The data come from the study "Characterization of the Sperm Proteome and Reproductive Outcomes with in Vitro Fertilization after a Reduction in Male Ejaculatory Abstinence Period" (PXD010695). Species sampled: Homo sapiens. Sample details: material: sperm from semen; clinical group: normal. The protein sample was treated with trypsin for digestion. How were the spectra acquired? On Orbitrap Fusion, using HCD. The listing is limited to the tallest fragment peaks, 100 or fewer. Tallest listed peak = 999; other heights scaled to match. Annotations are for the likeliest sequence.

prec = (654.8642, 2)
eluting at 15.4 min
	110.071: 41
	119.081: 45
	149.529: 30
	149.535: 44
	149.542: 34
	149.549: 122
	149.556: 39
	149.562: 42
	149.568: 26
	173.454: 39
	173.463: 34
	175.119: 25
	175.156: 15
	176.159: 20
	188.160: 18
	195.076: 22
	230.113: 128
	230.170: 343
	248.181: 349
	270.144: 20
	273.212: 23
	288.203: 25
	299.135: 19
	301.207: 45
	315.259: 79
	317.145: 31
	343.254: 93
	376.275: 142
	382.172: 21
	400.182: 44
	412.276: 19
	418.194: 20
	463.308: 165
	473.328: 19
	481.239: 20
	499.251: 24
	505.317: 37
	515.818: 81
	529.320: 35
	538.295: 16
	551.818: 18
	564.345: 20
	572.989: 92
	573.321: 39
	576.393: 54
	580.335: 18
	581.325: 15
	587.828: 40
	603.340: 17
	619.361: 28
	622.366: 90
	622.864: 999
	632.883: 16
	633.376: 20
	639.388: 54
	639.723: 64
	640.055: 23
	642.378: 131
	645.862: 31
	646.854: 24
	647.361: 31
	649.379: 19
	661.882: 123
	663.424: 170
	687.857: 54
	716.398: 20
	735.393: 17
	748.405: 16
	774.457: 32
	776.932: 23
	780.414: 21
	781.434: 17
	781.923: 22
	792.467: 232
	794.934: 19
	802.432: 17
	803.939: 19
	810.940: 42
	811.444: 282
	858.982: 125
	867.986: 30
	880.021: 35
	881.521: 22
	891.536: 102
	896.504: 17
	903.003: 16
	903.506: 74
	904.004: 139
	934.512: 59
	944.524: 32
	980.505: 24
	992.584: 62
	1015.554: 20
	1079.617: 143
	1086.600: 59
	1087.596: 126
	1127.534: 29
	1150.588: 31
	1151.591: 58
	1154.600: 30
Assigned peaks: y(1) at 376.275, y(2) at 463.308, y(3) at 576.393, y(4) at 663.424, y(5) at 792.467, y(6) at 891.536, y(7) at 992.584, y(8) at 1079.617, b(2) at 230.113, b(3) at 317.145, b(4) at 418.194, y(5)-H2O at 774.457, b(3)-H2O at 299.135, b(4)-H2O at 400.182, b(5)-H2O at 499.251, prec-H2O²⁺ at 645.862, whole tag at 230.170
Top candidate: TQSTVESLSK[TMT6plex]
Assignment confidence: confident
Modifications: a TMT 6/10/11-plex tag on K10
Molecular formula: C52[13C]4H98N13[15N]O21
Mass error: +0.2 ppm
Bonds covered: 8 of 9
Order taken from the database: T1-Q2